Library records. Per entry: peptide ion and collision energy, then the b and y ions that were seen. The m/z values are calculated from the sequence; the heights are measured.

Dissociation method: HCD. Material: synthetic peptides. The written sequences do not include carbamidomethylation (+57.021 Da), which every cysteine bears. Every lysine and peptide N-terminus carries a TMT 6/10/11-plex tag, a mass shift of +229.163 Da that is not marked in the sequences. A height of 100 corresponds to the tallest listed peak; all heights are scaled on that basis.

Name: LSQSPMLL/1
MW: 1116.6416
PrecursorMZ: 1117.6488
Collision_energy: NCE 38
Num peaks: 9
245.186 6 y2
343.254 63 b1
430.286 59 b2
473.279 8 y4
558.345 100 b3
645.377 75 b4
742.430 6 b5
873.470 28 b6
986.554 10 b7

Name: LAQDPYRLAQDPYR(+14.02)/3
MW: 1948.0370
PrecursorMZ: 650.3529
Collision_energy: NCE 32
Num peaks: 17
189.135 16 y1
343.254 7 b1
414.291 3 b2
449.251 97 y3
537.301 3 b7²⁺
542.350 3 b3
564.278 1 y4
629.361 4 b9²⁺
646.841 94 y10²⁺
657.377 100 b4
692.336 2 y5
693.391 1 b10²⁺
750.904 51 b11²⁺
763.373 2 y6
799.430 1 b12²⁺
876.457 3 y7
880.962 1 b13²⁺

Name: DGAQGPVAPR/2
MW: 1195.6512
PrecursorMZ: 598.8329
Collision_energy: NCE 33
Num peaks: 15
175.119 36 y1
272.172 38 y2
343.209 14 y3
345.197 100 b1
402.219 15 b2
473.256 31 b3
539.330 22 y5
596.352 47 y6
601.314 59 b4
658.336 73 b5
724.410 14 y7
852.469 90 y9
854.457 51 b7
925.494 93 b8
1022.547 13 b9

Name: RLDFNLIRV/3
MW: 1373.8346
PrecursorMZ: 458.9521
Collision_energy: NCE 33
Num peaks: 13
193.639 5 b1²⁺
274.187 5 y2
307.695 100 b3²⁺
381.229 2 b4²⁺
387.271 10 y3
438.250 17 b5²⁺
438.751 7 y7²⁺
494.793 22 b6²⁺
495.293 12 y8²⁺
500.355 10 y4
551.335 10 b7²⁺
614.398 10 y5
761.451 27 b4

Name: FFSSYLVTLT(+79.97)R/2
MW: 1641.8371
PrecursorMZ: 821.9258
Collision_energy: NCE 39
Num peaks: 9
175.119 95 y1
377.239 67 b1
524.307 31 b2
611.339 26 b3
698.371 57 b4
861.434 83 b5
974.518 100 b6
1073.587 47 b7
1174.635 19 b8

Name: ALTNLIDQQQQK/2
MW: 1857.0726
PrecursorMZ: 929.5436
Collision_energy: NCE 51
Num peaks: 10
301.207 100 b1
376.276 12 y1
414.291 42 b2
504.334 5 y2
515.339 27 b3
615.356 3 y8²⁺
629.382 41 b4
632.393 1 y3
742.466 8 b5
970.577 2 b7

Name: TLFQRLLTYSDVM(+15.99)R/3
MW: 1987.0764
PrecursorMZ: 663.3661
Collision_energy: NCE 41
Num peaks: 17
175.119 43 y1
331.218 14 b1
421.223 6 y3
438.269 19 b5²⁺
444.302 29 b2
494.811 4 b6²⁺
551.353 7 b7²⁺
591.370 24 b3
601.877 11 b8²⁺
623.282 2 y5
683.408 7 b9²⁺
719.429 11 b4
726.924 9 b10²⁺
784.438 100 b11²⁺
833.972 7 b12²⁺
887.393 2 y7
907.490 1 b13²⁺

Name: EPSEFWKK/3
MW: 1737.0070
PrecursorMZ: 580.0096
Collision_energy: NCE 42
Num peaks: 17
359.213 100 b1
367.270 5 y2²⁺
376.276 46 y1
456.266 5 b2
460.310 7 y3²⁺
533.844 13 y4²⁺
543.298 6 b3
598.366 5 y5²⁺
641.882 7 y6²⁺
672.340 17 b4
681.877 3 b7²⁺
690.408 52 y7²⁺
733.534 7 y2
819.409 10 b5
919.613 3 y3
1066.681 1 y4
1379.809 1 y7

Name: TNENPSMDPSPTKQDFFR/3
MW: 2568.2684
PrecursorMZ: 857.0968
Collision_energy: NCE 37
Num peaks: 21
175.119 12 y1
322.187 2 y2
331.218 7 b1
445.261 7 b2
469.256 28 y3
574.303 18 b3
584.283 2 y4
634.353 19 y8²⁺
677.869 6 y9²⁺
688.346 32 b4
712.341 2 y5
726.396 100 y10²⁺
785.399 2 b5
872.431 6 b6
941.472 3 y14²⁺
1003.472 3 b7
1051.017 2 b15²⁺
1118.499 27 b8
1267.700 4 y8
1354.732 1 y9
1451.784 5 y10

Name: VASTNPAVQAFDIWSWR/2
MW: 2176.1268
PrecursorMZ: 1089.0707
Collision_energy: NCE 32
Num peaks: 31
175.119 22 y1
329.239 59 b1
361.198 8 y2
400.276 41 b2
448.230 12 y3
487.308 31 b3
588.355 29 b4
634.310 15 y4
702.398 82 b5
738.375 2 y12²⁺
747.394 100 y5
799.451 6 b6
862.421 11 y6
870.488 32 b7
969.557 34 b8
1009.489 11 y7
1097.615 16 b9
1168.652 10 b10
1208.585 26 y9
1307.653 19 y10
1315.721 6 b11
1378.690 11 y11
1430.748 30 b12
1475.743 84 y12
1543.832 7 b13
1589.786 22 y13
1690.834 15 y14
1729.911 3 b14
1777.866 23 y15
1816.943 2 b15
1848.903 32 y16

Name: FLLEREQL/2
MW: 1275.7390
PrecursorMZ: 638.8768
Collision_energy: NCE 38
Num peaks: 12
132.102 20 y1
377.239 100 b1
444.779 44 b5²⁺
490.323 80 b2
509.300 30 b6²⁺
545.304 42 y4
573.329 40 b7²⁺
603.407 83 b3
674.347 18 y5
732.449 71 b4
787.431 39 y6
900.515 72 y7

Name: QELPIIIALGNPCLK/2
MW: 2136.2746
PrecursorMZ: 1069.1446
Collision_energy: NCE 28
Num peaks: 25
358.229 11 b1
376.276 19 y1
487.271 32 b2
489.360 4 y2
600.355 100 b3
664.402 2 y10²⁺
697.408 3 b4
746.443 38 y4
769.471 1 y12²⁺
810.492 18 b5
860.486 9 y5
917.508 33 y6
923.576 20 b6
1030.592 17 y7
1036.660 27 b7
1101.629 23 y8
1107.698 12 b8
1214.713 13 y9
1220.782 13 b9
1277.803 4 b10
1327.797 6 y10
1391.846 10 b11
1537.934 22 y12
1651.018 4 y13
1762.013 2 b14